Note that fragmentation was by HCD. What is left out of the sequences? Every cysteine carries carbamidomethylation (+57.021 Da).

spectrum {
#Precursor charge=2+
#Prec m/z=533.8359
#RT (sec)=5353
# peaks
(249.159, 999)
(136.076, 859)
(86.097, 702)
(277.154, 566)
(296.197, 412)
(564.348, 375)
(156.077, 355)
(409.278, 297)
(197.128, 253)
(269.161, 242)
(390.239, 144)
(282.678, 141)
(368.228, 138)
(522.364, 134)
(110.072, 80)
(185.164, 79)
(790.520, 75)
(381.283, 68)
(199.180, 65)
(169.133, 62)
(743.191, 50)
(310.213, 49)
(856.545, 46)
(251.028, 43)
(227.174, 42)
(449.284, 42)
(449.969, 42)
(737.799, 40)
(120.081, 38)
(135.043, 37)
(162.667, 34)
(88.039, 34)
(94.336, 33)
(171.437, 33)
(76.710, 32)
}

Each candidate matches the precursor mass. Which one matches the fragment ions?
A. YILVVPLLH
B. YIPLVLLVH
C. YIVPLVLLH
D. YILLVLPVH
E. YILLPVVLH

YILLPVVLH, choice E. The number of matched b and y ions is 5 for A, 4 for B, 4 for C, 6 for D and 8 for E.

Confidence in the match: confident
Interpreted peaks: {"L/I immonium": 86.097, "H immonium": 110.072, "Y immonium": 136.076, "y1": 156.077, "int(PV-CO)": 169.133, "int(PV)": 197.128, "int(IL-CO)": 199.180, "int(IL)": 227.174, "a2": 249.159, "y2": 269.161, "b2": 277.154, "y5++": 282.678, "int(PVV)": 296.197, "int(LPV)": 310.213, "y3": 368.228, "b3": 390.239, "int(LPVV)": 409.278, "y4-H2O": 449.284, "y5": 564.348, "y7": 790.520}